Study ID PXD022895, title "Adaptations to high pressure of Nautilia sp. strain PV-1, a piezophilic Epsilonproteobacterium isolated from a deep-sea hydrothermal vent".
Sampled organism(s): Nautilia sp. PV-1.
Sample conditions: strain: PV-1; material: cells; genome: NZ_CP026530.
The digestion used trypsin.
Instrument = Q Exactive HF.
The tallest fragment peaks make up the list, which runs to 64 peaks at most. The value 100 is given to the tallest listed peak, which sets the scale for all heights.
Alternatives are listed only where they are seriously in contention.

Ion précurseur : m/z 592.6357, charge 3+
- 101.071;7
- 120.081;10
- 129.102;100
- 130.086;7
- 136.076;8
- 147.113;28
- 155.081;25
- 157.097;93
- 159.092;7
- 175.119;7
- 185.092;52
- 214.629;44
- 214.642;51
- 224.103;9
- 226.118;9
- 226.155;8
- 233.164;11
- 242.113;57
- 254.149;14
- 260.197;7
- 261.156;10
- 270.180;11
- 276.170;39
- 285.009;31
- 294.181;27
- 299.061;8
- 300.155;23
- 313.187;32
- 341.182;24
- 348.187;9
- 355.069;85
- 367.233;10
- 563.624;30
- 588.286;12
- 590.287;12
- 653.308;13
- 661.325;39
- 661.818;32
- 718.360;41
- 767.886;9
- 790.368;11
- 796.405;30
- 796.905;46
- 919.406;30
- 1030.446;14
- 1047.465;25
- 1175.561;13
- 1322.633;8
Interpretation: SPGVIFKQEEAQNSNK - 0.99
PTMs: none
Calculated mass: 1774.8850 Da
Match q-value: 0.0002
Peak annotations: 101.071 [imm(Q)], 120.081 [imm(F)], 129.102 [y1-H2O], 130.086 [y1-NH3], 147.113 [y1], 155.081 [internal PG], 157.097 [a2], 185.092 [b2], 224.103 [b3-H2O], 242.113 [b3], 254.149 [internal PGV], 261.156 [y2], 270.180 [internal GVI], 276.170 [internal FK], 313.187 [a4], 341.182 [b4], 348.187 [y3], 367.233 [internal PGVI], 563.624 [y15+++], 588.286 [y10++], 590.287 [y5], 653.308 [y11-NH3++], 661.325 [y6], 661.818 [y11++], 718.360 [y12++], 790.368 [y7], 796.405 [y14++], 796.905 [y14++ iso1], 919.406 [y8], 1030.446 [y9-NH3], 1047.465 [y9], 1175.561 [y10], 1322.633 [y11]